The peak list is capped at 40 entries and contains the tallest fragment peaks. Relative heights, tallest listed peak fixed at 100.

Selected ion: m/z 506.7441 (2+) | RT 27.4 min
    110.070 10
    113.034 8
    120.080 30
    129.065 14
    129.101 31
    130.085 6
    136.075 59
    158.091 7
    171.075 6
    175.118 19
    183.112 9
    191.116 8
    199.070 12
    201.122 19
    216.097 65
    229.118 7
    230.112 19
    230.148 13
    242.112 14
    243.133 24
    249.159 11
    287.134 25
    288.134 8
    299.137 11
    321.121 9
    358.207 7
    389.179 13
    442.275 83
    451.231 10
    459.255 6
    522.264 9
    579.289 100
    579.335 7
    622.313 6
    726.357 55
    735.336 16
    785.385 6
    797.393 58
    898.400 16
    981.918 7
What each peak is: y1 +R = 175.118 | y3 +IM[Dioxidation] = 451.231 | y4 +A = 522.264 | y5 +G = 579.289 | y6 +F = 726.357 | y7 +A = 797.393 | b2 +TN = 216.097 | b3 +A = 287.134 | y1-NH3 = 158.091 | y2-NH3 = 321.121 | b2-NH3 = 199.070 | int GA = 129.065 | imm F = 120.080
Proposed peptide: TNAFGAIM[Dioxidation]R (prob. 0.90)
Modifications: dioxidation on M8 | Chemical formula: C42H69N13O14S | Calculated monoisotopic mass: 1011.4808 Da | Explained intensity: 49% | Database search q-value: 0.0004 | Species: Flavobacterium johnsoniae | Measured neutral mass: 1011.474 Da

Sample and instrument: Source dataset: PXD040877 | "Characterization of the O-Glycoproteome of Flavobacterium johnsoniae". organism=Flavobacterium johnsoniae UW101. Sample conditions: strain: UW101; material: soluble fraction; extract: SDS-PAGE gel bands, trypsin digest. Proteins were cut into peptides with trypsin. What were the spectra measured on? Orbitrap Fusion Lumos.